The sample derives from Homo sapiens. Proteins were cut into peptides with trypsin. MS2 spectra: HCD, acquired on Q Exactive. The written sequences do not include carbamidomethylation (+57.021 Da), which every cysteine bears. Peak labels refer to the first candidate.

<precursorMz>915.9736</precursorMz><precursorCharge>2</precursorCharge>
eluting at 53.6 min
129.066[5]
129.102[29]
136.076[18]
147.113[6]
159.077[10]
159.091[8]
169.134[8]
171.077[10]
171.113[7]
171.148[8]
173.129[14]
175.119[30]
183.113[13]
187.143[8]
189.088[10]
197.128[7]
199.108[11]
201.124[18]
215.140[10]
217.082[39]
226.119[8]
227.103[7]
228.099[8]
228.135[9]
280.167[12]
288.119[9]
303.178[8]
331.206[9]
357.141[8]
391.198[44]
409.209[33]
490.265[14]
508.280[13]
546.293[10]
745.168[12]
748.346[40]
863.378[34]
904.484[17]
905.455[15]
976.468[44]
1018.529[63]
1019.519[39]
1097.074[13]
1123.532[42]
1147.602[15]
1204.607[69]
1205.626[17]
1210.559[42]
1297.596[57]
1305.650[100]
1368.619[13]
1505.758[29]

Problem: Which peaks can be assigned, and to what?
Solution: 159.091 [W immonium], 175.119 [y(1)], 199.108 [a(2)], 227.103 [b(2)], 331.206 [y(3)], 409.209 [b(4)-H2O], 508.280 [b(5)-H2O], 546.293 [y(5)], 904.484 [y(9)], 1018.529 [y(10)], 1204.607 [y(11)], 1305.650 [y(12)], 1505.758 [y(14)]

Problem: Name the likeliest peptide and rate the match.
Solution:
  EPVTVTWNSGTLTNGVR - 0.99

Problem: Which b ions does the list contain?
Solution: b2.

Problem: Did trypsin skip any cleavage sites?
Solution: None.

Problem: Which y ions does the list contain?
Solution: y1, y3, y5, y9, y10, y11, y12 and y14.

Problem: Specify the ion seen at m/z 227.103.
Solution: m/z 227.103 = b(2); the first 2 residues (EP), charge 1+.